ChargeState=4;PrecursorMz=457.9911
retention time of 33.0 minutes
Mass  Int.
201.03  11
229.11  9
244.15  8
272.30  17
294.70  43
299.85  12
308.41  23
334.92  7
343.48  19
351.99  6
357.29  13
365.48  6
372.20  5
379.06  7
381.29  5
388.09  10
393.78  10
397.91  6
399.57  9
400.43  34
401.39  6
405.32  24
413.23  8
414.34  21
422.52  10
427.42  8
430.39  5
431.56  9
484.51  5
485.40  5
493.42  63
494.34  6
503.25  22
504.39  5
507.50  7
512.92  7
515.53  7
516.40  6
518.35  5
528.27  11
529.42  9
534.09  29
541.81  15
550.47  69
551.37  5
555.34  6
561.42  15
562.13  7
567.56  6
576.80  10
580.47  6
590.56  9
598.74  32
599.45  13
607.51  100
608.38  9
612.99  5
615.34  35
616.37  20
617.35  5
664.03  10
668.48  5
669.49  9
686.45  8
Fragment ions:
244.15 → y2 +PK
381.29 → y3 +H
518.35 → y4 +H
615.34 → y5 +P
686.45 → y6 +A
400.43 → y7^2 +L
493.42 → y9^2 +AD
550.47 → y10^2 +N
607.51 → y11^2 +N
664.03 → y12^2 +L
503.25 → b4
372.20 → b3-H2O
504.39 → b4 isotope
Plausible peptides:
1. TKC(+57.02)LLNNADLAPHHPK | 99%
Matched intensity: 39%; Backbone bonds with an ion: 10 of 15; Precursor neutral mass: 1827.935 Da; Residues whose order the peaks leave open: T1-L4, A8-D9, P15-K16

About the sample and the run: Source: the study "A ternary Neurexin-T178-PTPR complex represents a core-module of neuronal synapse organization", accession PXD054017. The study covers Mus musculus and Rattus norvegicus. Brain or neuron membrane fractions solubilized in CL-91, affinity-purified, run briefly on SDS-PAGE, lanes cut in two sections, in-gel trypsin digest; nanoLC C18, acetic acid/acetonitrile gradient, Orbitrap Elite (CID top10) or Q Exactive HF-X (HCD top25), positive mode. Experimental condition: material: brain membrane fraction; treatment: affinity purification with anti-PTPRS; method: Orbitrap Elite, CID top10. Proteins were subjected to digestion with trypsin. Fragment ions were generated by CID. Low-resolution MS/MS; allow 0.5 m/z on fragment masses.